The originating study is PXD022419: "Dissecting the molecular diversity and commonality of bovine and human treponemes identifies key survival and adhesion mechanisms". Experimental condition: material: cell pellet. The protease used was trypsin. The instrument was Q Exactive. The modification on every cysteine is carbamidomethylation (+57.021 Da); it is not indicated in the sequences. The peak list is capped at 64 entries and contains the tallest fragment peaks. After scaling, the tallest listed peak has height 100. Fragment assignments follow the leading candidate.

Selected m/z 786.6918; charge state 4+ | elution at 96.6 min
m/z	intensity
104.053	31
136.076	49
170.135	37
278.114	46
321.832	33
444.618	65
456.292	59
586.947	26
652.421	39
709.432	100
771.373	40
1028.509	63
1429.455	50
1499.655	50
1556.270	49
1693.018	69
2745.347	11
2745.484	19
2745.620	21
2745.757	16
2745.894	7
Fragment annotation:
- 456.29: y4
- 652.42: y6
- 709.43: y7
- 278.11: b2
- 104.05: imm M
- 136.08: imm Y
Potential peptides:
1) YNLNPIAEIIGIGQGGVDPLVMGLGPVPAIR: 0.60
2) another sequence or form: 0.40
Neutral mass: 3142.738 Da